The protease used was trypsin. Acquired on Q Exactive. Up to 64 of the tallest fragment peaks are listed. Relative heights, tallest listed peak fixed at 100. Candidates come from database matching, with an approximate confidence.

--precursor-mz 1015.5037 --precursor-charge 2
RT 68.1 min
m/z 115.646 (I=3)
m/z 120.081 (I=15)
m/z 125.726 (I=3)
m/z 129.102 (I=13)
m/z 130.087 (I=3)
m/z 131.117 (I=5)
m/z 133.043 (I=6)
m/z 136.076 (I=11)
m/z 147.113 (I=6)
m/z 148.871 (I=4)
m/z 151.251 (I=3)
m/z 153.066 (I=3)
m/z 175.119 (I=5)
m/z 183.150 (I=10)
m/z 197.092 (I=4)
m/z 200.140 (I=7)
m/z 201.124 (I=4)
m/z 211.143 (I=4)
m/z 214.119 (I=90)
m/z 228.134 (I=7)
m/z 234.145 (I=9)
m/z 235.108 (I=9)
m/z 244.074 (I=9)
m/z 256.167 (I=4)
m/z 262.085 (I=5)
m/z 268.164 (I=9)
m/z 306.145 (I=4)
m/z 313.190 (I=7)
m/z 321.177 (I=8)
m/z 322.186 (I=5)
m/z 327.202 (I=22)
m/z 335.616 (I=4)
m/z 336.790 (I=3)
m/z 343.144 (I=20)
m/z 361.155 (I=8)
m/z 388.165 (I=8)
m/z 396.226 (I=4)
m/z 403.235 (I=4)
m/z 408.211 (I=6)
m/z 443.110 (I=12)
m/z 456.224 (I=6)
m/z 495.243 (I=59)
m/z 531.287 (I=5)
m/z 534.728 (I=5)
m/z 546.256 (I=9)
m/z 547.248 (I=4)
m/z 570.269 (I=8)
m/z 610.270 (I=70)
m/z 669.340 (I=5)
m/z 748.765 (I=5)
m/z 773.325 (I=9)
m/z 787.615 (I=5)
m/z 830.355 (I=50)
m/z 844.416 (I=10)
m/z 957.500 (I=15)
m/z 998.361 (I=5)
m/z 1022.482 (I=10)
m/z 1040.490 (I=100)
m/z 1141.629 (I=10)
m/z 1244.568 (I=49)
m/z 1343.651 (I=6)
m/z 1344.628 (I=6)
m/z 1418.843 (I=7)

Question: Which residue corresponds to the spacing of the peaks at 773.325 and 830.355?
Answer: Between the peaks lies a gap of 57.030, matching glycine (G), for which the residue mass is 57.021.

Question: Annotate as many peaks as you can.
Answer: 120.081 (immonium F), 129.102 (y1-H2O+), 130.087 (y1-NH3+), 133.043 (immonium C(cam)), 136.076 (immonium Y), 147.113 (y1+), 183.150 (internal PL-CO), 197.092 (b2-NH3+), 200.140 (internal NI-CO), 201.124 (internal TV), 211.143 (internal PL), 214.119 (b2+), 228.134 (internal NI), 234.145 (y2+), 244.074 (internal C(+57.02)T-H2O), 256.167 (internal VVG), 262.085 (internal C(+57.02)T), 268.164 (internal PLG), 321.177 (y3+), 327.202 (b3+), 343.144 (internal C(+57.02)TV-H2O), 361.155 (internal C(+57.02)TV), 388.165 (internal NIC(+57.02)), 403.235 (internal VVGF), 408.211 (y4+), 495.243 (y5+), 546.256 (internal PLGYN(+0.98)), 570.269 (b5-H2O+), 610.270 (y6+), 669.340 (b6-H2O+), 773.325 (y7+), 830.355 (y8+), 1022.482 (y10-H2O+), 1040.490 (y10+), 1244.568 (y12+), 1343.651 (y13+)

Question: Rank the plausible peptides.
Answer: VNIC(+57.02)TVVGFPLGYN(+0.98)SSSSK
Probability correct: 99%

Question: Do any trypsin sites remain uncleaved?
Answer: No, none.